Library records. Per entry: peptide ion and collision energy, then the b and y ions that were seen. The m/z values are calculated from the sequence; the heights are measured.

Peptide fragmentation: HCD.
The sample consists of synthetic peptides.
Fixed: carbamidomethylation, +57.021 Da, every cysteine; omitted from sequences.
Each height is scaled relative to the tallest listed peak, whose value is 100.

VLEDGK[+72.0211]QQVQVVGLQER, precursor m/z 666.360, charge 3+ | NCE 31
602.326[100] (y5);701.394[81] (y6);800.462[67] (y7);928.521[57] (y8);213.160[44] (b2)
970.484[31] (b8);432.220[28] (y3);485.746[27] (b8++);175.119[24] (y1);714.367[19] (b6)
842.425[18] (b7);1027.589[15] (y9);545.304[15] (y4);421.716[14] (b7++);457.229[13] (b4)
1069.552[13] (b9);342.202[13] (b3);357.687[9] (b6++);1197.611[8] (b10);304.162[7] (y2)
535.280[5] (b9++);514.251[4] (b5);599.309[4] (b10++);1155.648[4] (y10);351.201[3] (y6++)
514.298[2] (y9++);1283.707[2] (y11);648.843[2] (b11++);1296.679[2] (b11);726.888[1] (b13++)
578.328[1] (y10++);783.430[1] (b14++);273.156[1] (y4++)

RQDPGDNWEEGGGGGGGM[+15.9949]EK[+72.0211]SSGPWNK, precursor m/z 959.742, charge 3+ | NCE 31
400.194[100] (b3);261.156[57] (y2);775.373[57] (y7);601.309[39] (y5);688.341[32] (y6)
1098.460[24] (b9);147.113[24] (y1);783.338[23] (b7);669.295[20] (b6);1227.503[18] (b10)
975.489[15] (y8);969.417[14] (b8);699.787[12] (b13++);554.268[11] (b5);1104.532[8] (y9)
626.287[7] (y10++);825.862[7] (y17++);797.352[6] (y16++);1341.545[6] (b12);768.841[4] (y15++)
447.235[4] (y3);1095.443[4] (b21++);285.167[4] (b2);954.905[3] (y19++);1479.653[3] (y14)
728.298[3] (b14++);740.330[3] (y14++);890.384[2] (y18++);335.151[2] (b6++);1167.470[2] (b23++)
497.247[2] (b4);711.820[2] (y13++);1284.524[1] (b11);614.255[1] (b10++);1569.631[1] (b16)
1455.588[1] (b14);1650.718[1] (y17);1365.610[1] (y12)

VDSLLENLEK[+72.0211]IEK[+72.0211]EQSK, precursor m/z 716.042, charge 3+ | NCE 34
820.405[100] (y6);933.489[75] (y7);691.362[54] (y5);1133.605[37] (y8);491.246[33] (y4)
215.103[28] (b2);302.135[27] (b3);234.145[25] (y2);1262.647[21] (y9);362.203[21] (y3)
147.113[13] (y1);884.472[13] (b8);415.219[11] (b4);657.345[10] (b6);771.388[9] (b7)
528.303[8] (b5);1013.515[7] (b9);567.306[7] (y8++);346.185[5] (y5++);1489.774[4] (y11)
1618.817[4] (y12);866.454[3] (y13++);467.248[3] (y7++);1375.731[2] (y10);1213.631[2] (b10)
410.706[2] (y6++);688.369[1] (y10++)

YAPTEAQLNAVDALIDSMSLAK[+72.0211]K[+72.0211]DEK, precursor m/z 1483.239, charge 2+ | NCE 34
862.452[100] (y6);791.415[96] (y5);591.298[77] (y4);1062.568[76] (y8);1395.667[66] (y11)
1508.751[50] (y12);1280.640[49] (y10);975.536[40] (y7);391.182[33] (y3);1621.835[24] (y13)
276.155[24] (y2);1692.872[23] (y14);1807.899[23] (y15);1193.608[21] (y9);874.430[21] (b8)
633.288[19] (b6);1059.510[18] (b10);562.251[15] (b5);761.346[14] (b7);433.208[13] (b4)
988.473[12] (b9);332.160[10] (b3);235.108[10] (b2);147.113[8] (y1)

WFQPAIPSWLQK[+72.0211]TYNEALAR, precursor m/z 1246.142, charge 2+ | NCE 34
1748.897[100] (y14);175.119[30] (y1);1265.648[18] (y10);1378.733[17] (y11);334.155[14] (b2)
1137.590[13] (y9);462.214[10] (b3);743.388[9] (b6);937.474[9] (y8);931.494[8] (y15++)

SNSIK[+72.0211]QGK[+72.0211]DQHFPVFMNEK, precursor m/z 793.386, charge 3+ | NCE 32
864.428[100] (y7);202.082[94] (b2);824.893[89] (y13++);147.113[74] (y1);1045.522[52] (y16++)
390.198[50] (y3);289.114[49] (b3);988.980[45] (y15++);384.191[31] (y6++);888.922[30] (y14++)
261.123[21] (y4++);668.307[21] (y5);1011.497[20] (y8);796.382[19] (y12++);787.394[19] (b7)
276.155[16] (y2);402.198[11] (b4);1148.556[10] (y9);1089.038[9] (y17++);602.314[8] (b5)
521.239[8] (y4);1276.614[5] (y10);806.392[4] (b13++);1116.523[3] (b18++);730.373[3] (b6)
1648.779[2] (y13);432.718[1] (y7++);574.781[1] (y9++);1776.837[1] (y14)

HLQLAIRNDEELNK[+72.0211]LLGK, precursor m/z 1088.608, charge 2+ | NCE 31
873.960[100] (b14++);930.502[64] (b15++);147.113[35] (y1);251.150[35] (b2);773.902[31] (b13++)
317.218[29] (y3);987.044[28] (b16++);204.134[26] (y2);1015.555[25] (b17++);963.536[25] (y16++)
1061.585[20] (b9);430.302[20] (y4);379.209[15] (b3);744.461[15] (y6);1432.754[11] (b12)
1319.670[11] (b11);630.419[9] (y5);986.588[8] (y8);563.330[8] (b5);492.293[7] (b4)
1546.797[6] (b13);1746.913[6] (b14);676.414[5] (b6);857.545[3] (y7);716.881[3] (b12++)
832.515[3] (b7);899.507[2] (y15++);1613.886[2] (y13);1020.078[2] (y17++);1190.628[2] (b10)
1684.923[2] (y14);1344.701[2] (y11);1500.802[2] (y12);1230.658[1] (y10);1973.081[1] (b16)
1798.007[1] (y15);1859.997[1] (b15)

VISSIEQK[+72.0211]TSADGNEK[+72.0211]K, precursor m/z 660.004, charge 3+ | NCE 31
147.113[100] (y1);213.160[23] (b2);920.432[23] (y8);1021.480[18] (y9);347.229[16] (y2)
762.363[15] (y6);647.336[15] (y5);833.400[14] (y7);476.271[8] (y3);757.409[5] (b7)
417.204[4] (y7++);590.314[4] (y4);1221.596[3] (y10);500.308[2] (b5);629.350[1] (b6)
460.720[1] (y8++);816.392[1] (b15++);387.224[1] (b4);883.426[1] (y15++);511.243[1] (y9++)
916.450[1] (b16++)

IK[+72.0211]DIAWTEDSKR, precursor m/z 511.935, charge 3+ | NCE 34
735.363[100] (y6);634.315[63] (y5);175.119[59] (y1);429.234[58] (b3);505.273[40] (y4)
921.442[39] (y7);992.480[37] (y8);390.246[34] (y3);314.207[20] (b2);542.318[16] (b4)
613.356[14] (b5);616.296[12] (b10++);368.185[11] (y6++);496.743[10] (y8++);710.857[7] (y11++)
461.225[7] (y7++);610.799[7] (y10++);1105.564[7] (y9);1220.591[3] (y10);317.661[3] (y5++)
303.214[3] (y2);253.140[3] (y4++);195.627[3] (y3++)

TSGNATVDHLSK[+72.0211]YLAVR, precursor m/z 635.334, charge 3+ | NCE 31
175.119[100] (y1);189.087[74] (b2);858.457[71] (y15++);821.488[45] (y6);908.520[40] (y7)
737.407[38] (y12++);621.372[29] (y5);1021.604[27] (y8);345.224[27] (y3);458.309[23] (y4)
1273.690[23] (y10);246.108[21] (b3);637.349[21] (y10++);772.925[13] (y13++);901.973[13] (y16++)
642.315[13] (b12++);686.883[10] (y11++);1158.663[6] (y9);274.187[5] (y2);723.847[4] (b13++)
829.947[4] (y14++);454.764[3] (y7++);431.188[3] (b5);360.151[3] (b4);579.835[2] (y9++)
1372.758[2] (y11)

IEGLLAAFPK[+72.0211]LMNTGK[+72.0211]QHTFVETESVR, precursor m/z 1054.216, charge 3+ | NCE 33
175.119[100] (y1);1204.596[80] (y10);1067.537[62] (y9);966.489[56] (y8);720.352[45] (y6)
1332.654[40] (y11);845.923[30] (y14++);819.421[28] (y7);795.400[26] (y13++);591.310[26] (y5)
361.219[22] (y3);1589.792[21] (y13);902.945[15] (y15++);1025.007[14] (y17++);490.262[13] (y4)
766.889[11] (y12++);1532.770[11] (y12);274.187[8] (y2);1804.882[8] (y15)

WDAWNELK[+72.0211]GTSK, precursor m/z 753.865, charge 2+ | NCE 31
302.114[100] (b2);147.113[87] (y1);392.214[73] (y4);948.500[72] (y8);373.151[57] (b3)
592.330[51] (y5);1205.616[37] (y10);1134.579[28] (y9);834.457[25] (y7);234.145[24] (y2)
335.193[22] (y3);1320.643[22] (y11);705.414[20] (y6);915.400[8] (b7);673.273[7] (b5)
660.825[7] (y11++);559.230[6] (b4);417.732[5] (y7++);603.312[4] (y10++);802.315[3] (b6)
1115.516[2] (b8)

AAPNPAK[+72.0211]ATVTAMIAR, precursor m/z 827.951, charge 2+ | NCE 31
651.366[100] (y12++);933.519[56] (y9);1133.635[42] (y10);175.119[40] (y1);1301.725[38] (y12)
756.914[24] (y14++);761.434[22] (y7);862.482[21] (y8);240.134[16] (b3);662.365[13] (y6)
354.177[9] (b4);143.081[9] (b2);792.432[6] (y15++);1296.662[6] (b13);497.272[6] (b10++)
397.214[5] (b8++);246.156[5] (y2);1204.672[3] (y11);1512.820[2] (y14);894.468[2] (b9)
561.318[2] (y5)

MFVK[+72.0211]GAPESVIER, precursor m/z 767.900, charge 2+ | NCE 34
957.500[100] (y9);829.441[72] (y7);1157.616[47] (y10);279.116[39] (b2);1256.684[19] (y11)
900.479[16] (y8);175.119[14] (y1);603.346[9] (y5);378.185[7] (b3);579.312[4] (y10++)
417.246[4] (y3);304.162[3] (y2);578.301[2] (b4);732.389[2] (y6);516.314[1] (y4)
635.322[1] (b5);1403.753[1] (y12);415.224[1] (y7++);706.359[1] (b6);628.846[1] (y11++)